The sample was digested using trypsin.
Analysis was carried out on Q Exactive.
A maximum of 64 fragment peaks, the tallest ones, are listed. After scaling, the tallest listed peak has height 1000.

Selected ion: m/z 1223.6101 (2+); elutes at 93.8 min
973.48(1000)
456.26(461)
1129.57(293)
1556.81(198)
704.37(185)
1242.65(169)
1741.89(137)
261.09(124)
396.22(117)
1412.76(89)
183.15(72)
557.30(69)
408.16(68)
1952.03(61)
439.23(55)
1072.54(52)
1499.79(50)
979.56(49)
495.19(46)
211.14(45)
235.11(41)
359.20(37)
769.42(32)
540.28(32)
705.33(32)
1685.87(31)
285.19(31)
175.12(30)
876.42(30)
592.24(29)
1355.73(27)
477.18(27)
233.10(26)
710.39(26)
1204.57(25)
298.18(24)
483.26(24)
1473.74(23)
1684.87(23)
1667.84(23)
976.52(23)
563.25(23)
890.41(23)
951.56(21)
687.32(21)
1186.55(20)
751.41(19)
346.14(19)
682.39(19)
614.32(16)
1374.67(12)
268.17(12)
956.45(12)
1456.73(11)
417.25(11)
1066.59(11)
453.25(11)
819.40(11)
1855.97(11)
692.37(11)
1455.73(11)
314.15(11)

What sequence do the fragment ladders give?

The uncharged mass of the precursor at m/z 1223.6101 (2+) is 2445.206 Da.

y series | from C-terminus | start H2O + H+ (19.018):
y1 175.12: +156.10 = R
y3 359.20: +184.08 = perhaps P + S (order unknown)
y4 456.26: +97.06 = P
y5 557.30: +101.04 = T
y6 704.37: +147.07 = F
y7 819.40: +115.03 = D
y8 876.42: +57.02 = G
y9 973.48: +97.06 = P
y10 1072.54: +99.06 = V
y11 1129.57: +57.03 = G
y12 1242.65: +113.08 = L/I
y13 1355.73: +113.08 = L/I
y14 1412.76: +57.03 = G
y15 1499.79: +87.03 = S
y16 1556.81: +57.02 = G
y17 1684.87: +128.06 = Q
y18 1741.89: +57.02 = G
y20 1952.03: +210.14 = perhaps L/I + P (order unknown)
Delta (MH+ - last y): 494.18 = a gap (residues unknown)

The b ladder begins at 1.007 (a proton) and is read from the N-terminus:
b2 261.09: +260.08 = perhaps E + M (order unknown)
b3 408.16: +147.07 = F
b4 495.19: +87.03 = S
b5 592.24: +97.05 = P
b6 705.33: +113.09 = L/I
b8 890.41: +185.08 = perhaps A + N, or G + Q (order unknown)
b 1204.57: +314.16 = perhaps K + W (order unknown)
b 1374.67: +170.10 = perhaps A + V, or G + L/I (order unknown)
b 1473.74: +99.07 = V

Reading, N- to C-terminus: [gap 260.08]FSPLGQGSGLLGVPGDFTP[gap 184.08]R (unresolved stretches are given as masses). Read L as L or I.

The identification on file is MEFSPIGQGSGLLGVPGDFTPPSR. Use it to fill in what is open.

260.08 = ME (calculated 260.083)
184.08 = PS (calculated 184.085)
Peptide mass: 2445.200 Da (calculated).

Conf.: high, 99%
Interpreted peaks: {"175.12": "y1", "183.15": "PI-CO internal", "211.14": "PI internal", "233.10": "a2", "235.11": "FS internal", "261.09": "b2", "268.17": "PIG internal", "298.18": "SPI internal", "359.20": "y3", "396.22": "PIGQ internal", "408.16": "b3", "439.23": "y4-NH3", "453.25": "PIGQG internal", "456.26": "y4", "477.18": "b4-H2O", "495.19": "b4", "540.28": "y5-NH3", "557.30": "y5", "592.24": "b5", "687.32": "b6-H2O", "704.37": "y6", "705.33": "b6", "819.40": "y7", "876.42": "y8", "890.41": "b8", "956.45": "y9-NH3", "973.48": "y9", "976.52": "y20++", "1072.54": "y10", "1129.57": "y11", "1186.55": "b12-H2O", "1204.57": "b12", "1242.65": "y12", "1355.73": "y13", "1374.67": "b14", "1412.76": "y14", "1455.73": "b15-H2O", "1456.73": "b15-NH3", "1473.74": "b15", "1499.79": "y15", "1556.81": "y16", "1667.84": "y17-NH3", "1684.87": "y17", "1685.87": "y17 isotope", "1741.89": "y18", "1952.03": "y20"}